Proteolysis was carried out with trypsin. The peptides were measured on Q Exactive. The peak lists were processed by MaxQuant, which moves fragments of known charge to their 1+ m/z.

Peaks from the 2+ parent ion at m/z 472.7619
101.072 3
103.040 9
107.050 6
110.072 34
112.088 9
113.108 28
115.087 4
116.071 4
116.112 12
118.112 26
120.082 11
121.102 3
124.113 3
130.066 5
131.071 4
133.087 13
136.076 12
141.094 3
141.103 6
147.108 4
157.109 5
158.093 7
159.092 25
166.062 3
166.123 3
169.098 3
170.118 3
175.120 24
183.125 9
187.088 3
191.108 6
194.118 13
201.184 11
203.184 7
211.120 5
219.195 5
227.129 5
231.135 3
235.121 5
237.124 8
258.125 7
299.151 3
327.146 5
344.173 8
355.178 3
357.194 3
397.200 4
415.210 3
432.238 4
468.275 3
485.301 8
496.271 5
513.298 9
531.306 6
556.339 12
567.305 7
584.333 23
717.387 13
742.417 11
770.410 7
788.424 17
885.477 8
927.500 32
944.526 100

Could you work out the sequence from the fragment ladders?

Precursor m/z 472.7619, charge 2+, neutral mass 943.509 Da.

y ladder as read from the C-terminus, with water plus a proton (19.018) as the base:
y1 175.120: +156.102 = R
y3 432.238: +257.118 = a mass that would fit A + W, or E + K, or E + Q
y4 531.306: +99.068 = V
y5 717.387: +186.081 = W
y6 788.424: +71.037 = A
Remaining mass between the last y ion and MH+: 156.09 = R

b ladder as read from the N-terminus, with a proton (1.007) as the base:
b? 513.298: +512.291 = a stretch of undetermined residues
b? 584.333: +71.035 = A
b? 770.410: +186.077 = W
How far from the last b ion to MH+ minus water? 156.10 = R

The peptide in the match is RAWVAWR, at 943.514 Da by calculation.

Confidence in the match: 99%
Fragment ions: [(175.120, "y(1)"), (432.238, "y(3)"), (531.306, "y(4)"), (717.387, "y(5)"), (788.424, "y(6)"), (513.298, "b(4)"), (584.333, "b(5)"), (770.410, "b(6)"), (157.109, "y(1)-H2O"), (158.093, "y(1)-NH3"), (344.173, "y(2)-NH3"), (415.210, "y(3)-NH3"), (211.120, "b(2)-NH3"), (397.200, "b(3)-NH3"), (496.271, "b(4)-NH3"), (567.305, "b(5)-NH3"), (485.301, "a(4)"), (556.339, "a(5)"), (742.417, "a(6)"), (944.526, "p"), (357.194, "AWV internal"), (112.088, "Imm-R-NH3"), (159.092, "Imm-W")]